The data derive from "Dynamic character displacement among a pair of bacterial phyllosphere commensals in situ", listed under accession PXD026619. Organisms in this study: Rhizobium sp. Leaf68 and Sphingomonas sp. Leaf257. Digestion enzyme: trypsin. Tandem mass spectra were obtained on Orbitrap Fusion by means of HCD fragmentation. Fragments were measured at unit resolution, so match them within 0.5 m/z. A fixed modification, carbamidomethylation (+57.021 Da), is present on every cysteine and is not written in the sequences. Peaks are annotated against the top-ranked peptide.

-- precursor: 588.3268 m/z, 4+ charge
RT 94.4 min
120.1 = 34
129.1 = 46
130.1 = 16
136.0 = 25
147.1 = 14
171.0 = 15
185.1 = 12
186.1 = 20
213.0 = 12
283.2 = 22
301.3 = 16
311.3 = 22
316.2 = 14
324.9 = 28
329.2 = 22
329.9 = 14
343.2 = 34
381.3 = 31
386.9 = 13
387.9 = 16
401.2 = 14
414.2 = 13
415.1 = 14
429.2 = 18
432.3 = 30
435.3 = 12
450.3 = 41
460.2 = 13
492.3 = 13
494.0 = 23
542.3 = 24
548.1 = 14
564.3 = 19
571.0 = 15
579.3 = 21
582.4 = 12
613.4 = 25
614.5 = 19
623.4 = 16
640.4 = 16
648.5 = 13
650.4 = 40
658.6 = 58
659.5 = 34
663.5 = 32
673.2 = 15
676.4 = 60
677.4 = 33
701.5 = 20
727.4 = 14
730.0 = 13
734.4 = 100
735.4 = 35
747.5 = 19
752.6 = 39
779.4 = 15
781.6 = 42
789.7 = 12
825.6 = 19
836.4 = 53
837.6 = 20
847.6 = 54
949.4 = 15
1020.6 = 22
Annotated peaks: 120.1 -> Imm-F, 129.1 -> a2 or y1-H2O, 147.1 -> y1, 414.2 -> b4-H2O, 432.3 -> b4, 450.3 -> y4, 579.3 -> y5, 650.4 -> y6, 676.4 -> b6, 677.4 -> b6 isotope, 701.5 -> b14^2+, 779.4 -> y7, 781.6 -> y16^2+, 836.4 -> y8, 949.4 -> y9, 1020.6 -> y10
Leading candidate: VGKFPFIGN[Deamidated]GKAIALGEAEGFVK
Confidence: 90%
Elemental formula: C111H172N26O30 | Backbone bonds with an ion: 11 of 22